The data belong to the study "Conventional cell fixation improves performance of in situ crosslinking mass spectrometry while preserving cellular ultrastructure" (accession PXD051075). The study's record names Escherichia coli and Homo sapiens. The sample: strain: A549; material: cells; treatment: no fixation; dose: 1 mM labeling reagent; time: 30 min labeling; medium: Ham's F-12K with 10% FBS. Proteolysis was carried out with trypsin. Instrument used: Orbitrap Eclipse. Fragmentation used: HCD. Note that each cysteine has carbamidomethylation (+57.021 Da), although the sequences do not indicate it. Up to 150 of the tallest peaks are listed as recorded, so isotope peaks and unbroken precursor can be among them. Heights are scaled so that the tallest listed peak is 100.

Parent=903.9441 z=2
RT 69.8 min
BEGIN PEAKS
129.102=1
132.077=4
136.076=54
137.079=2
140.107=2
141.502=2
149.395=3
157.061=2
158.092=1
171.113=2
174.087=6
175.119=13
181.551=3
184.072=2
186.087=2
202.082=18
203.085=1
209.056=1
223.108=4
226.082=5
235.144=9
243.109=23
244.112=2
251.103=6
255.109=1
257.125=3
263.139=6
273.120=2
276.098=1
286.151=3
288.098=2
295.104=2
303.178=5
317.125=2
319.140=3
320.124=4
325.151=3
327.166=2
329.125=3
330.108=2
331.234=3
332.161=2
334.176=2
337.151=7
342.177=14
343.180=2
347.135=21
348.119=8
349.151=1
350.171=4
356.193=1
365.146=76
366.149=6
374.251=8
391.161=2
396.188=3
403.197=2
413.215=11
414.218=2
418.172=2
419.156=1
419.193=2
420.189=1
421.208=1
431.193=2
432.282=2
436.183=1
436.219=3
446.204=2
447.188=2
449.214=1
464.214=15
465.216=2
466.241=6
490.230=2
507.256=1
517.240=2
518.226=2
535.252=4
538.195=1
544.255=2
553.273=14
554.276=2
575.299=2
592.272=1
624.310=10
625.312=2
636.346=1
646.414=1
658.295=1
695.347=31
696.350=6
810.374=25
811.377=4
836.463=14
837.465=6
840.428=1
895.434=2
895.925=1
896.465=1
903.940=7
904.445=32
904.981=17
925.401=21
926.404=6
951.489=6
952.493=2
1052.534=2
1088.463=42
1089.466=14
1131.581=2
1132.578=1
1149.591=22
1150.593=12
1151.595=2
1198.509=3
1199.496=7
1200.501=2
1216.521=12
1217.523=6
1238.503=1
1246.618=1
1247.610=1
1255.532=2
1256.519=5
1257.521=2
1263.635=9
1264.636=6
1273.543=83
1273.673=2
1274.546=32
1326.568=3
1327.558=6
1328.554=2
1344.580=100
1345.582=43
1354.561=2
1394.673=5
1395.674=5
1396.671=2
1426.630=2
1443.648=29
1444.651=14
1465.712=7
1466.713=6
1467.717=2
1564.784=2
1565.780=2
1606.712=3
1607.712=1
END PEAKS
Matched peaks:
175.119 → y_1
374.251 → y_3
636.346 → y_5
836.463 → y_7
951.489 → y_8
1052.534 → y_9
1149.591 → y_10
575.299 → y_10++
1263.635 → y_11
1394.673 → y_12
1465.712 → y_13
1564.784 → y_14
243.109 → b_2
342.177 → b_3
413.215 → b_4
544.255 → b_5
658.295 → b_6
158.092 → y_1-NH3
1131.581 → y_10-H2O
1246.618 → y_11-NH3
226.082 → b_2-NH3
325.151 → b_3-NH3
396.188 → b_4-NH3
895.434 → p-NH3++
903.940 → p++
244.112 → b_2 13C
343.180 → b_3 13C
414.218 → b_4 13C
837.465 → y_7 13C
952.493 → y_8 13C
1132.578 → y_10-H2O 13C
1150.593 → y_10 13C
1151.595 → y_10 13C2
1264.636 → y_11 13C
1395.674 → y_12 13C
1396.671 → y_12 13C2
1466.713 → y_13 13C
1467.717 → y_13 13C2
1565.780 → y_14 13C
Sequence: NQVAMNPTN[Deamidated]TVFDAKR [firm, 99%]
Mods: deamidation on N9; Calculated monoisotopic mass: 1805.8730 Da; Precursor error: +0.3 ppm; Backbone bonds with an ion: 11 of 15; Organism: Homo sapiens; Neutral mass: 1805.874 Da; Residues the ladder does not order: N1-Q2, T10-V11, F12-D13, A14-K15